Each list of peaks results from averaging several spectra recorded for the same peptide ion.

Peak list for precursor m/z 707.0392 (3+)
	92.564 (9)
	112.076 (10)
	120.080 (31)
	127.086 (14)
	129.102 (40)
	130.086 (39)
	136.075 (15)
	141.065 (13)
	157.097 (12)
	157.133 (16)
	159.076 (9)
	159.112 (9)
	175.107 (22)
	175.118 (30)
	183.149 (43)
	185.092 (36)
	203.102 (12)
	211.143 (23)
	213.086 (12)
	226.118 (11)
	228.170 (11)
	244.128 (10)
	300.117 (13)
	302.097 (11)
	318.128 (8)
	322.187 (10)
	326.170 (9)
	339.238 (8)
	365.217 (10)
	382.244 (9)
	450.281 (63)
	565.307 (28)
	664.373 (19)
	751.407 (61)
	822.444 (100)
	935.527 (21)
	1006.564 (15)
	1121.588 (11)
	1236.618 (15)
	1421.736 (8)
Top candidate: TTDPLK(carb)ALDDAIASVDKFR
Reliability: very high, 99%
Modified residues: carbamylation on K6
Chemical formula: C92H151N25O32
Calculated mass: 2118.0957 Da
Matched intensity: 75%
From protein: Flagellin (fliC, P04949)
Residues: 407-425
Ion assignments: y7 at 822.444 | y3 at 450.281 | y6 at 751.407 | internal PL-CO at 183.149 | b2-H2O at 185.092 | imm(F) at 120.080 | y1 at 175.118 | y4 at 565.307 | internal PL at 211.143 | a2 at 175.107 | y8 at 935.527 | y5 at 664.373 | y9 at 1006.564 | y11 at 1236.618 | b3-H2O at 300.117 | internal AS-H2O at 141.065 | b2 at 203.102 | internal DP at 213.086 | y10 at 1121.588 | internal DDA at 302.097 | internal DK at 244.128 | y2 at 322.187 | internal PLK(carb) at 382.244 | internal DPL at 326.170 | internal AS at 159.076 | b3 at 318.128

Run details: The sample under study is from Escherichia coli. For these spectra the fragmentation method was HCD.